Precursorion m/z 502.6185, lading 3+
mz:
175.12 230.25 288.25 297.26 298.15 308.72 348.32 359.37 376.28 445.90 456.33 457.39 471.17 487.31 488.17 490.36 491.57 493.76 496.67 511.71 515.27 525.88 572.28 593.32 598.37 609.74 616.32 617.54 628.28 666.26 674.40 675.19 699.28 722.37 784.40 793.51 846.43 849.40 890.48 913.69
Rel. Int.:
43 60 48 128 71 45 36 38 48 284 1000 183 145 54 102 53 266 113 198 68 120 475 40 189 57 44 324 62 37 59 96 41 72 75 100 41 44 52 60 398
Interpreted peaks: 175.12 -> y1 +R, 288.25 -> y2 +I, 456.33 -> y4 +PA, 593.32 -> y5 +H, 297.26 -> y5 2+, 722.37 -> y6 +E, 793.51 -> y7 +A, 890.48 -> y8 +P, 445.90 -> y8 2+, 515.27 -> b2 +[+229.1629]-WV, 616.32 -> b3 +T, 784.40 -> b5 +PA, 525.88 -> b7 2+ +EH, 609.74 -> b9 2+ +PA, 666.26 -> b10 2+ +I, 598.37 -> b3-H2O
Proposed peptide: [+229.1629]-WVTPAEHPAIR - secure
Mods: a TMT 6/10/11-plex tag on the N-terminus
Chemical formula: C67[13C]4H109N18[15N]O17
Calculated monoisotopic mass: 1504.8353 Da
Matched intensity: 57%
Bonds covered: 8 of 10
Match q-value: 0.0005
Neutral mass: 1504.834 Da

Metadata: The sample was sourced from Paratrimastix pyriformis. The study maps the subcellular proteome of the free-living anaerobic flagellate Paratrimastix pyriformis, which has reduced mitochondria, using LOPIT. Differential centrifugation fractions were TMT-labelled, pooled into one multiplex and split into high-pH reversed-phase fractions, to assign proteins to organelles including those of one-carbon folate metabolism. Enzyme: trypsin. Fragment spectra were generated by CID and measured on Orbitrap Fusion. Low-resolution MS/MS; allow 0.5 m/z on fragment masses.